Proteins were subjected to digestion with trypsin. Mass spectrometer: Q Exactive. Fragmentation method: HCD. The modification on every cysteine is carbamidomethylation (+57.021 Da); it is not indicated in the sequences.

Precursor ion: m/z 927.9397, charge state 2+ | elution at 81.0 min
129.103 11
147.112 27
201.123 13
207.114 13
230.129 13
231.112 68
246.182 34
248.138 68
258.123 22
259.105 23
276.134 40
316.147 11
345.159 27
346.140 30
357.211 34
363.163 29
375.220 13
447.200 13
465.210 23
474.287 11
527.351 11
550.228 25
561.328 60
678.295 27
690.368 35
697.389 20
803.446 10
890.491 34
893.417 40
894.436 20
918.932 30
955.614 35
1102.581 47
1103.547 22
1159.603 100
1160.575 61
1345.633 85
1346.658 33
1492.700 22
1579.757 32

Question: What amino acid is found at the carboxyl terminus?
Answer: Lysine [K].

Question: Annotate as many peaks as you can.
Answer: 129.103 (y1-H2O+) | 147.112 (y1+) | 201.123 (internal SI) | 246.182 (y2+) | 248.138 (a2+) | 258.123 (b2-H2O+) | 259.105 (b2-NH3+) | 276.134 (b2+) | 345.159 (b3-H2O+) | 346.140 (b3-NH3+) | 357.211 (y3-H2O+) | 363.163 (b3+) | 375.220 (y3+) | 474.287 (y4+) | 550.228 (b5-NH3+) | 561.328 (y5+) | 678.295 (b6-H2O+) | 690.368 (y6+) | 803.446 (y7+) | 890.491 (y8+) | 918.932 (p-H2O++) | 1102.581 (y10+) | 1159.603 (y11+) | 1345.633 (y13+) | 1492.700 (y14+) | 1579.757 (y15+)

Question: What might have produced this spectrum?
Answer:
1) QFSFGEGPDSIESVEVK - firm

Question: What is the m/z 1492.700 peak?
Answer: That peak, m/z 1492.700, is y14+: the last 14 residues (FGEGPDSIESVEVK), charge 1+.